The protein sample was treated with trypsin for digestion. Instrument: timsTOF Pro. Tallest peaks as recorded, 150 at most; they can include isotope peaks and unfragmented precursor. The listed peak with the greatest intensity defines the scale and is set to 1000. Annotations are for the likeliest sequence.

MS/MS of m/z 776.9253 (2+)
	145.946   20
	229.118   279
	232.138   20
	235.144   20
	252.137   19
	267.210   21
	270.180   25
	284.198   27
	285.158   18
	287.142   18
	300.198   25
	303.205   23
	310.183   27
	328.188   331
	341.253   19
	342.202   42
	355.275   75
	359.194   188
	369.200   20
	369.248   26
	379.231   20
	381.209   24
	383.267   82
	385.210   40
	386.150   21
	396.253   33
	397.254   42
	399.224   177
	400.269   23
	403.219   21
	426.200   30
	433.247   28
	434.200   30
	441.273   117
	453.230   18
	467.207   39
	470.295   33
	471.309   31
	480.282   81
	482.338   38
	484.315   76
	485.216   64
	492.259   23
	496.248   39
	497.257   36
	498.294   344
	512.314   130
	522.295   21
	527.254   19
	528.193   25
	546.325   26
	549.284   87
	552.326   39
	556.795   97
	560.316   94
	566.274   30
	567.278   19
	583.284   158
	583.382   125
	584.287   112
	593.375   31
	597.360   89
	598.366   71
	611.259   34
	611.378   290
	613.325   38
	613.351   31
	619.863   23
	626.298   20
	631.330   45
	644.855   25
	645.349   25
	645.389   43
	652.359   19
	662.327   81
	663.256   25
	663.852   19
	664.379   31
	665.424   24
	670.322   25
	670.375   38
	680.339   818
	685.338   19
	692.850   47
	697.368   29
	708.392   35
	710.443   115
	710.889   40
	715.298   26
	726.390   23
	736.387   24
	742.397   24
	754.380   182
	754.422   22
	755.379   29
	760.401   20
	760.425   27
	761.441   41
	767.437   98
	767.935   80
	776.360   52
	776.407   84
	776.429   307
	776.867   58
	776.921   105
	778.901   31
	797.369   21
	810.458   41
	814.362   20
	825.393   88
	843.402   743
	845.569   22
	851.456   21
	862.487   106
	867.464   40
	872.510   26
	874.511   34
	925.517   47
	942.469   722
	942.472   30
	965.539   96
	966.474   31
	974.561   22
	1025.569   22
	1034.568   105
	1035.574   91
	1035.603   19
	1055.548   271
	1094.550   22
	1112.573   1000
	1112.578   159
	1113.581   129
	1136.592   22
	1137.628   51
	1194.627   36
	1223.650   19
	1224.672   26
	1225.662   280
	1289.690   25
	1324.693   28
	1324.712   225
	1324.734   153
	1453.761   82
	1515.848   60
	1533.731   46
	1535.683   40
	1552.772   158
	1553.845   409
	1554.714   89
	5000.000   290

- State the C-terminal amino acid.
  Lysine (K)

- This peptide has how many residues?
  The peptide has 14 residues.

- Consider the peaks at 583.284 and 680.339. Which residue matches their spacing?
  The gap amounts to 97.055; the matching residue is proline (P) at residue mass 97.053.

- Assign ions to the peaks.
  229.118  b2
270.180  internal VIG
284.198  internal IGI
300.198  a3
328.188  b3
342.202  internal EVI
359.194  y3
383.267  internal VIGI
399.224  internal EVIG
433.247  internal GIVY
441.273  b4
470.295  a5
480.282  b5-H2O
485.216  internal YPSH
496.248  y4
498.294  b5
556.795  y10++
583.284  y5
583.382  a6
584.287  y5 isotope
593.375  b6-H2O
611.378  b6
613.325  y11++
662.327  y6-H2O
680.339  y6
710.443  b7
776.921  precursor++
825.393  y7-H2O
843.402  y7
942.469  y8
1055.548  y9
1094.550  y10-H2O
1112.573  y10
1113.581  y10 isotope
1225.662  y11
1324.734  y12
1453.761  y13

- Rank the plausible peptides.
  {"VEVIGIVYPSHPDK": "firm, 99%"}